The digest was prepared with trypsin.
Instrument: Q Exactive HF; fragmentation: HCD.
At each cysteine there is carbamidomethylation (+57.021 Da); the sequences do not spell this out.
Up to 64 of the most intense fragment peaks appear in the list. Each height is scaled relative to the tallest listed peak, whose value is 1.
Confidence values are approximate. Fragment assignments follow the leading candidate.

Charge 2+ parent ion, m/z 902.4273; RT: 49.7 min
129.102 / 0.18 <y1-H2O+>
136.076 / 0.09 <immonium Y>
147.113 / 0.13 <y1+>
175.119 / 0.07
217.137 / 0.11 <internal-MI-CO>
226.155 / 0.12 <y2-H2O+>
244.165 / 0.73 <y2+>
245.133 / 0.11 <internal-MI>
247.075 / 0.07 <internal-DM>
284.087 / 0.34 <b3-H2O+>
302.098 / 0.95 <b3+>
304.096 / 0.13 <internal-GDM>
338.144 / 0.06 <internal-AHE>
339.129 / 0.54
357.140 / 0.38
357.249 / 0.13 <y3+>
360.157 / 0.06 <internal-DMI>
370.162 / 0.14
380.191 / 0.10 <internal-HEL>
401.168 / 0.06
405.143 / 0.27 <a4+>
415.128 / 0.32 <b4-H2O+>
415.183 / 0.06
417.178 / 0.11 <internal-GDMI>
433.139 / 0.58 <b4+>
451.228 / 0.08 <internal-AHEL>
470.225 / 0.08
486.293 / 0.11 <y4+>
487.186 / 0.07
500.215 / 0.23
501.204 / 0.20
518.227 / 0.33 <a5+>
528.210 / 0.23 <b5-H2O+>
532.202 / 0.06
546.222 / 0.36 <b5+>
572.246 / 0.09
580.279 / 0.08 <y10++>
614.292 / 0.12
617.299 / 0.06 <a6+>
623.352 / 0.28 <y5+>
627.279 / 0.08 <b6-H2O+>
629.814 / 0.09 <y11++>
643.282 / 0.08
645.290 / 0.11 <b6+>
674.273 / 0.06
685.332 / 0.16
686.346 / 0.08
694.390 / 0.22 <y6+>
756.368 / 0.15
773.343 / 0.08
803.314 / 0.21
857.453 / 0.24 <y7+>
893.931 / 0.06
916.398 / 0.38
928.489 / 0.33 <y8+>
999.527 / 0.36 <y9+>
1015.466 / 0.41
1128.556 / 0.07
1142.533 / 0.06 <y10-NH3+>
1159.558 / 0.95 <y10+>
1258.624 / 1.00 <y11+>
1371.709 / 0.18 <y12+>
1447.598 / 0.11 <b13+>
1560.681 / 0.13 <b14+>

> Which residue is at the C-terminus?
K, that is, lysine.

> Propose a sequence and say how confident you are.
EGDMIVCAAYAHELPK - firm, 99%

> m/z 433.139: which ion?
m/z 433.139, ion b4+, the first 4 residues (EGDM), charge 1+.

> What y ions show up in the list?
y1, y2, y3, y4, y5, y6, y7, y8, y9, y10, y11 and y12.

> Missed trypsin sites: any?
None present.

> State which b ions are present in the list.
b3, b4, b5, b6, b13 and b14.